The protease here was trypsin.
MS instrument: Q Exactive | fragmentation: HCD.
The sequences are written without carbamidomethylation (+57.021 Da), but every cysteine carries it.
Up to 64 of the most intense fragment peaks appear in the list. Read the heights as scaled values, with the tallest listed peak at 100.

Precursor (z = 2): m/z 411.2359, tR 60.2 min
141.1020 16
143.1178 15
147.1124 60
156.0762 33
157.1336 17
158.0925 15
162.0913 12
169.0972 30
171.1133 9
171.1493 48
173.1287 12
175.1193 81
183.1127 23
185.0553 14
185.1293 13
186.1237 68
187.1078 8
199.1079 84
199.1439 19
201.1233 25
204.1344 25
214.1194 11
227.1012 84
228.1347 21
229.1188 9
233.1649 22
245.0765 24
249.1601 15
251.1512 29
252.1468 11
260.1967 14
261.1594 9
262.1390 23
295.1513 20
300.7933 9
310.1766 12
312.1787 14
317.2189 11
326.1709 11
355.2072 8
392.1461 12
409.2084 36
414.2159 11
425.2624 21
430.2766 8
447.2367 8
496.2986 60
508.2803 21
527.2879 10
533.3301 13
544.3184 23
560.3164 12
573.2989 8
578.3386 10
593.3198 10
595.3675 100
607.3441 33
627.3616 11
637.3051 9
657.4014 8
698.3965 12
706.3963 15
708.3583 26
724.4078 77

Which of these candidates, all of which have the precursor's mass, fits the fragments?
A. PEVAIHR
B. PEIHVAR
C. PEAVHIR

Option A, PEVAIHR.

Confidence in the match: 0.95
Identified fragments: 158.0925 -> y1-NH3 | 175.1193 -> y1 | 199.1079 -> a2 | 227.1012 -> b2 | 295.1513 -> y2-NH3 | 312.1787 -> y2 | 326.1709 -> b3 | 425.2624 -> y3 | 496.2986 -> y4 | 578.3386 -> y5-NH3 | 595.3675 -> y5 | 706.3963 -> y6-H2O | 724.4078 -> y6